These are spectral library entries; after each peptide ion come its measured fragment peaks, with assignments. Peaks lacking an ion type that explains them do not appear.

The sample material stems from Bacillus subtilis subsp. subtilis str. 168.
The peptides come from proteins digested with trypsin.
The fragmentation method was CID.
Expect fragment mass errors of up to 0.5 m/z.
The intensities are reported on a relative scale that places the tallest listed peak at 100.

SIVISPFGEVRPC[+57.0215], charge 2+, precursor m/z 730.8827
276.2 5 y2
300.2 12 b3
413.3 8 b4
432.3 14 y3
481.2 15 y8 2+
500.4 16 b5
524.9 10 y9 2+
531.3 10 y4
581.4 9 y10 2+
630.8 20 y11 2+
660.5 4 y5
717.5 9 y6
864.6 5 y7
930.7 8 b9
961.6 100 y8
1011.7 5 b10-H2O
1029.8 9 b10
1048.6 65 y9
1161.7 18 y10
1185.8 27 b11
Posterior probability: 0.99

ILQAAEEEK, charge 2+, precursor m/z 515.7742
199.2 13 a2
227.1 19 b2
355.3 11 b3
402.7 21 y7 2+
426.3 8 b4
479.2 6 b5-H2O
497.5 12 b5
507.1 100 parent-H2O 2+
507.8 41 parent-NH3 2+
588.3 25 y5-NH3
605.3 14 y5
676.4 32 y6
677.4 10 y6 13C
787.4 10 y7-NH3
788.4 6 y7-NH3 13C
804.4 78 y7
805.4 26 y7 13C
884.6 7 b8
Posterior probability: 0.99